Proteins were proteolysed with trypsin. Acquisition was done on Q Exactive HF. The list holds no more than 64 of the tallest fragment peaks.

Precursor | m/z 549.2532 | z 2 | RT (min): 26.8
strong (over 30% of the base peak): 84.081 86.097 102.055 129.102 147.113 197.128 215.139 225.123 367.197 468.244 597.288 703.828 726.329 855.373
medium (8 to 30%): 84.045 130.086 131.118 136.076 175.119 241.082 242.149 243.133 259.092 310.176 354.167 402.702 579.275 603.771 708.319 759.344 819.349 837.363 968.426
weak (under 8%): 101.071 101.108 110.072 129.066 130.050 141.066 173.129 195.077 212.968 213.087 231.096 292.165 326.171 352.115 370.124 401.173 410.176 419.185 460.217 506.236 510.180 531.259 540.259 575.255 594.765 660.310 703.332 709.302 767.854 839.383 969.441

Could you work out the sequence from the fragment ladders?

Precursor at m/z 549.2532 and 2+, hence neutral mass 1096.492 Da.

The y ions, taken from the C-terminus, build up from water plus a proton (19.018):
y1 147.113: +128.095 = K
y2 310.176: +163.063 = Y
y3 367.197: +57.021 = G
y4 468.244: +101.047 = T
y5 597.288: +129.044 = E
y6 726.329: +129.041 = E
y7 855.373: +129.044 = E
Last y ion to whole peptide (MH+): 242.13 = a gap consistent with E + L/I, or K + N

The steps fix [242.13 Da]EEETGYK, where a mass stands for residues that they leave open.

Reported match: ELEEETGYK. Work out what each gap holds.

The gap of 242.13 is EL, calculated 242.127.
Its calculated mass is 1096.492 Da, and the precursor gives 1096.492.

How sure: almost certain
Fragment annotation: 84.045 imm E-H2O, 84.081 imm K-NH3, 86.097 imm L/I, 101.108 imm K, 102.055 a1, 129.102 y1-H2O, 130.086 y1-NH3, 136.076 imm Y, 147.113 y1, 213.087 int ET-H2O, 215.139 a2, 225.123 b2-H2O, 231.096 int ET, 241.082 int EE-H2O, 243.133 b2, 259.092 int EE, 292.165 y2-H2O, 310.176 y2, 354.167 b3-H2O, 367.197 y3, 419.185 y7-H2O^2+, 468.244 y4, 579.275 y5-H2O, 597.288 y5, 708.319 y6-H2O, 709.302 y6-NH3, 726.329 y6, 837.363 y7-H2O, 855.373 y7